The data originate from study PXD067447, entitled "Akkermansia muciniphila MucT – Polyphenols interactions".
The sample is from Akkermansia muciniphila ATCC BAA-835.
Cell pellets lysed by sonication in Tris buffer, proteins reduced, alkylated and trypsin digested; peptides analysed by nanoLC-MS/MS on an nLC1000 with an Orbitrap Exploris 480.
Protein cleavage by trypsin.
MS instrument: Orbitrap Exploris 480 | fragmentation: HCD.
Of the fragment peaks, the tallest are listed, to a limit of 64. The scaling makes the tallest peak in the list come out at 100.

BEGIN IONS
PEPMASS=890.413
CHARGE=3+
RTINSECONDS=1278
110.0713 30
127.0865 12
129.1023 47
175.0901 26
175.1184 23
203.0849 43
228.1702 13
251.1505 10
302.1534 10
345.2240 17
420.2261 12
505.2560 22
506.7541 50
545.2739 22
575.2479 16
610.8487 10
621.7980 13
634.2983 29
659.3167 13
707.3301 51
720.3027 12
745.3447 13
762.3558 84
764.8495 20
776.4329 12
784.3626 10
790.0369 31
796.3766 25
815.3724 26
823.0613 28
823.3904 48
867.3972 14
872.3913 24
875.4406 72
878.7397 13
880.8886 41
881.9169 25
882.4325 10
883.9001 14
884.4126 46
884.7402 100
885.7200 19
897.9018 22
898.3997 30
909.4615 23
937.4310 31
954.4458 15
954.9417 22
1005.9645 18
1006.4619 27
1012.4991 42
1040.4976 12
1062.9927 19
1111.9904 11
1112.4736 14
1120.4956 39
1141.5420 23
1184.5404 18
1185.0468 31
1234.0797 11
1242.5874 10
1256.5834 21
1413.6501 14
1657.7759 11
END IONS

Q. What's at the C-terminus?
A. R, arginine.

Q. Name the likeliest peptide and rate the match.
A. AMVKDNHLMTDGNTEHLQECINR (prob. 99%)

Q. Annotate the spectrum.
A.
175.1184 y1
505.2560 y4
634.2983 y5
762.3558 y6
875.4406 y7
1012.4991 y8
506.7541 y8++
1242.5874 y10
621.7980 y10++
1413.6501 y12
707.3301 y12++
815.3724 y14++
880.8886 y15++
937.4310 y16++
1005.9645 y17++
1062.9927 y18++
1120.4956 y19++
1184.5404 y20++
1234.0797 y21++
203.0849 b2
302.1534 b3
545.2739 b5
659.3167 b6
796.3766 b7
909.4615 b8
1040.4976 b9
1141.5420 b10
1256.5834 b11
764.8495 b14++
897.9018 b16++
954.4458 b17++
1111.9904 y19-NH3++
175.0901 a2
884.4126 parent-H2O+++
884.7402 parent-NH3+++
228.1702 internal VK
251.1505 internal HL
110.0713 imm. H
898.3997 b16++ 13C
954.9417 b17++ 13C
1006.4619 y17++ 13C
1185.0468 y20++ 13C

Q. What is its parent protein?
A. Probable nicotinate-nucleotide pyrophosphorylase [carboxylating] (Amuc_1263, B2URK3), residues 165 to 187.